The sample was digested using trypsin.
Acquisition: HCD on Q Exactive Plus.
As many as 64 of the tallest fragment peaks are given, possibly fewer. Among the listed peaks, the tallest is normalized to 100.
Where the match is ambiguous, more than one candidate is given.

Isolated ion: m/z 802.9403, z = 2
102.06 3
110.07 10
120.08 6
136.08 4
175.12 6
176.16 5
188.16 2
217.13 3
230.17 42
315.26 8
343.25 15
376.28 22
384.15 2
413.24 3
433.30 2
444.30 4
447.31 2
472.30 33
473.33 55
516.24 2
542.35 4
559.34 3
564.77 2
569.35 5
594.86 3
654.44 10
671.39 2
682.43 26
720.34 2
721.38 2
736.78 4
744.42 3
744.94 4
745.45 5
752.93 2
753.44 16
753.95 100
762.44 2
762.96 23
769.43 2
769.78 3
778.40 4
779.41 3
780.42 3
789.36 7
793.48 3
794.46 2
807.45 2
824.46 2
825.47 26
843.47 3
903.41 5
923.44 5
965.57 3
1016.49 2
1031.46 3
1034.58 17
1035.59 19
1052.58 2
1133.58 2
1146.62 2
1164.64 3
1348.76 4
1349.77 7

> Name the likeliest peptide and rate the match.
(+229.16)-IEPIPGES(+79.97)PK(+229.16)
Confidence: 99%

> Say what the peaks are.
102.06: E immonium
230.17: intact tag
315.26: a1
343.25: b1
376.28: y1
413.24: y6-H3PO4(2+)
444.30: a2
472.30: b2
473.33: y2
542.35: y3-H3PO4
569.35: b3
654.44: a4
671.39: y4-H3PO4
682.43: b4
753.95: precursor-H3PO4(2+)
825.47: y6-H3PO4
923.44: y6
1034.58: b8-H3PO4
1035.59: y8-H3PO4
1133.58: y8
1164.64: y9-H3PO4

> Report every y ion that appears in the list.
y1, y2, y6 and y8.